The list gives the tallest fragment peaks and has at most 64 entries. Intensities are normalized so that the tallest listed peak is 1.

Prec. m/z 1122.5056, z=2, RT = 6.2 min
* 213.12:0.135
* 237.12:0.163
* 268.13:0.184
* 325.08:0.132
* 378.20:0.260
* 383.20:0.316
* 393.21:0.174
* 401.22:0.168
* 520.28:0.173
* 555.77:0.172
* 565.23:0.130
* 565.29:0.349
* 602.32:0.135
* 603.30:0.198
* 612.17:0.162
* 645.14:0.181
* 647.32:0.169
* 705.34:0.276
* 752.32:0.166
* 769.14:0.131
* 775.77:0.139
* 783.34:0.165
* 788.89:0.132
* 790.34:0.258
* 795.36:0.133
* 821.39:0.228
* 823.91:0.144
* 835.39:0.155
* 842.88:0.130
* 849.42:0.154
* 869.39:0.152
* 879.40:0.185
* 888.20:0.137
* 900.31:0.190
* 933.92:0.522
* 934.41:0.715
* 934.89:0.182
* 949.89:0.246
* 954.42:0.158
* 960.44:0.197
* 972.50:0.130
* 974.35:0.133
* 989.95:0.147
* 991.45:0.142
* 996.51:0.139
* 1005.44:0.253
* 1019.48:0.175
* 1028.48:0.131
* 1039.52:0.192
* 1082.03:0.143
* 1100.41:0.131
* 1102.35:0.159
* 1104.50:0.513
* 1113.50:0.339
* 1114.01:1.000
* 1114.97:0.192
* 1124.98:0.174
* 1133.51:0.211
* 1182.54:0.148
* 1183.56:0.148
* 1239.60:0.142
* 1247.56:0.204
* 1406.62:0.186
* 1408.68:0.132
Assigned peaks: y(7) (705.34), y(9) (934.41), y(10) (1005.44), y(12) (1133.51), y(13) (1247.56), y(17)²⁺ (790.34), y(19)²⁺ (933.92), b(3) (378.20), b(11) (1182.54), b(5)-H2O (647.32), b(7)-H2O (821.39), b(14)-H2O (1406.62), a(2) (237.12), precursor-H2O²⁺ (1113.50), precursor-NH3²⁺ (1114.01)
Interpretation: TYIWTSSGTNAGANDGEVDASK (good)
Modified residues: none | Calculated monoisotopic mass: 2242.9978 Da | Error: -0.5 ppm | Matched intensity: 37% | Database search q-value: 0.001 | Protein: Beta-xylosidase C-terminal Concanavalin A-like domain-containing protein (CHGG_05432, Q2H7D3) | Residues: 107-128 | Species: Chaetomium globosum | Precursor neutral mass: 2242.997 Da | Residues the ladder does not order: T1-I3, W4-T5, S6-T9, N14-D15, G16-K22

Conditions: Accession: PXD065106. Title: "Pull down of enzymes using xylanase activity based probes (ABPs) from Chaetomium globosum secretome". Sampled organism(s): Chaetomium globosum. Activity-based probe pull-down of xylanases from the secretome of Chaetomium globosum grown on arabinoxylan. Biotinylated probe 3-Bio was compared with a DMSO control to find arabinoxylan-specific xylanases by streptavidin enrichment and LC-MS/MS. Sample conditions: material: secretome; medium: Mandels medium with 10 g/L arabinoxylan; extract: streptavidin bead pull-down, tryptic digest. Proteolysis: trypsin. These spectra were measured on timsTOF HT.